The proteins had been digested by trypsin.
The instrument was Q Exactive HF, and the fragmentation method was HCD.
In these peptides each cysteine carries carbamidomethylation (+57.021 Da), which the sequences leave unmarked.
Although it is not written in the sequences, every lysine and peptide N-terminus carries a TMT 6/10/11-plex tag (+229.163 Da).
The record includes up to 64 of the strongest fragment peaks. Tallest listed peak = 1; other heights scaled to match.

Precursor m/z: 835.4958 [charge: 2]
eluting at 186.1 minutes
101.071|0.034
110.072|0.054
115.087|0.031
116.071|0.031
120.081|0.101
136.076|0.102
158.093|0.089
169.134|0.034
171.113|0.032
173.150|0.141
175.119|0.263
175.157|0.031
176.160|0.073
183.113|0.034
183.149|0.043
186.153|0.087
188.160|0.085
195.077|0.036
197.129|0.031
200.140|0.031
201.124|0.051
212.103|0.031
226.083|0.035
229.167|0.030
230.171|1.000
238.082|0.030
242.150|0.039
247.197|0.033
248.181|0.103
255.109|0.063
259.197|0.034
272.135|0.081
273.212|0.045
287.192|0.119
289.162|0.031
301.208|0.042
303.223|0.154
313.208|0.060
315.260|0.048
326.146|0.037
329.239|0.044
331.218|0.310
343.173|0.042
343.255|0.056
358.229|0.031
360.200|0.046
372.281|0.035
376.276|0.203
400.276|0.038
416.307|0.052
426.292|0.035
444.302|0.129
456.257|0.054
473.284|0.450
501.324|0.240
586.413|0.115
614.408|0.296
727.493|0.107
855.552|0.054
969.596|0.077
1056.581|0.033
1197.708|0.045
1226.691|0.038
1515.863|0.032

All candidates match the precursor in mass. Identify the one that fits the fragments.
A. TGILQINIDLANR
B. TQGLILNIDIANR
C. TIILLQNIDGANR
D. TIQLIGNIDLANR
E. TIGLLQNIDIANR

TIGLLQNIDIANR, listed as E. For the b and y ions, the match counts are 11 for A, 8 for B, 6 for C, 10 for D and 14 for E.

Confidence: 99%
Matched peaks: tag ion at 230.171; y4 at 473.284; b1 at 331.218; b4 at 614.408; y1 at 175.119; b3 at 501.324; a1 at 303.223; b2 at 444.302; a4 at 586.413; b5 at 727.493; y1-NH3 at 158.093; y2-NH3 at 272.135; b7 at 969.596; y4-NH3 at 456.257; b6 at 855.552; a2 at 416.307; y3 at 360.200; b9 at 1197.708; y3-NH3 at 343.173; int LQ at 242.150; y11 at 1226.691; b2-H2O at 426.292; imm Q at 101.071; y9 at 1056.581; int IG at 171.113; y2 at 289.162